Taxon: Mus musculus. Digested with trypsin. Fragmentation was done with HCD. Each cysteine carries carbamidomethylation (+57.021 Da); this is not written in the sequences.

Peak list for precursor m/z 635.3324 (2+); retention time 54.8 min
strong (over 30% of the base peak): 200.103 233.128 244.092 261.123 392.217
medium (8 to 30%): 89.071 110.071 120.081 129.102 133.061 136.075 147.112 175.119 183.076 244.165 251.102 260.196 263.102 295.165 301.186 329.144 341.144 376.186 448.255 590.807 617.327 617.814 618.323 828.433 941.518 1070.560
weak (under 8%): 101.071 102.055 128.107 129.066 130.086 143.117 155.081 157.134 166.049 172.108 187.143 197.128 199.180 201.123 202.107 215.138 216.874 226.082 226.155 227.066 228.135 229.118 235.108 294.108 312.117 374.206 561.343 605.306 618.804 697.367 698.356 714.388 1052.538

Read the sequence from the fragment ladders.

In neutral form, the 2+ precursor at m/z 635.3324 has a mass of 1268.650 Da.

Here is the y series, read from the C-terminus and starting from water plus a proton (19.018):
y1 147.112: +128.094 = K
y2 244.165: +97.053 = P
y3 301.186: +57.021 = G
y4 448.255: +147.069 = F
y5 561.343: +113.088 = L/I
y6 714.388: +153.045 = H(+15.99)
y7 828.433: +114.045 = N
y8 941.518: +113.085 = L/I
y9 1070.560: +129.042 = E
Remaining mass between the last y ion and MH+: 199.10 = possibly A + Q

b ladder, read from the N-terminal end, beginning with a proton (1.007):
b2 200.103: +199.096 = possibly A + Q
b3 329.144: +129.041 = E

Together the steps give <199.096>ELNH(+15.99)LFGPK, with each open stretch written as its mass. L = Leu or Ile.

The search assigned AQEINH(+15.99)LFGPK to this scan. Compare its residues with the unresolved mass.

Gap 199.096 -> AQ (199.096)
The whole peptide comes to 1268.651 Da, against 1268.650 measured.

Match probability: 90%
Fragment annotation: 200.10 (b(2)); 183.08 (b(2)-NH3); 828.43 (y(7)); 129.10 (y(1)-H2O); 329.14 (b(3)); 1070.56 (y(9)); 941.52 (y(8)); 120.08 (F immonium); 301.19 (y(3)); 147.11 (y(1)); 110.07 (H immonium); 244.17 (y(2)); 448.26 (y(4)); 590.81 (y(10)-H2O^2+); 130.09 (y(1)-NH3); 714.39 (y(6)); 561.34 (y(5)); 312.12 (b(3)-NH3); 697.37 (y(6)-NH3); 101.07 (Q immonium); 102.06 (E immonium); 172.11 (a(2)); 226.16 (y(2)-H2O)